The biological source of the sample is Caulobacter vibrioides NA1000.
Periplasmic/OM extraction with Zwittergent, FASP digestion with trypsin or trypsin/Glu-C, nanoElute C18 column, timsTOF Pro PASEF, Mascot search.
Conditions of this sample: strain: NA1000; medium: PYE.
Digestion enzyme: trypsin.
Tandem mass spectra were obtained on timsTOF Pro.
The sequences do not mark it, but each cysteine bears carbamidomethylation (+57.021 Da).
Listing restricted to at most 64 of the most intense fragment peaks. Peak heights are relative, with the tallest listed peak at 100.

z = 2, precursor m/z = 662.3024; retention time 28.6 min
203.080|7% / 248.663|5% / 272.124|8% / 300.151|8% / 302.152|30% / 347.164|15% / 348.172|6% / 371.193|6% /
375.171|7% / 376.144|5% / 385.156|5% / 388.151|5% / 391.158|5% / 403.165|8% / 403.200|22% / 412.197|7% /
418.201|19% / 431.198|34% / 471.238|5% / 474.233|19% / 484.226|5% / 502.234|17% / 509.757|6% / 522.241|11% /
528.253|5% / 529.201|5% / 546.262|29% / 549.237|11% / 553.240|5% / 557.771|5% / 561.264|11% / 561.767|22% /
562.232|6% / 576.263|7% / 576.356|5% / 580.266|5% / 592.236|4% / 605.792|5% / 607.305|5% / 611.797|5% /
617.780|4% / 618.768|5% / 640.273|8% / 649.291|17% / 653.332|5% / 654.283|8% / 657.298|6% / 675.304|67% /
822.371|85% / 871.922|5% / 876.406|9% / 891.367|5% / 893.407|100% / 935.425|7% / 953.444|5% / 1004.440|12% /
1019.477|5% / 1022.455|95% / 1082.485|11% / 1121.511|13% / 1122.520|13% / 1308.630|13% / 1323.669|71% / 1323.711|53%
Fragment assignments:
y3 347.164
y4 418.201
y5 546.262
y6 675.304
y7 822.371
y8 893.407
y9 1022.455
y10 1121.511
y10²⁺ 561.264
b3 302.152
b4 431.198
b5 502.234
b6 649.291
y5-H2O 528.253
y6-H2O 657.298
y9-H2O 1004.440
y11-H2O²⁺ 617.780
b5-H2O 484.226
a4 403.200
a5 474.233
y10 M+1 1122.520
Peptide: AMVEAFEQADGR
Match confidence: high, 99%
Modifications: none | Theoretical neutral mass: 1322.5925 Da | Error: -1.7 ppm | Backbone bonds with an ion: 8 of 11 | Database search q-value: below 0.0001 | Organism: Caulobacter vibrioides | Neutral mass: 1322.590 Da | Residues the ladder does not order: A1-M2, D10-R12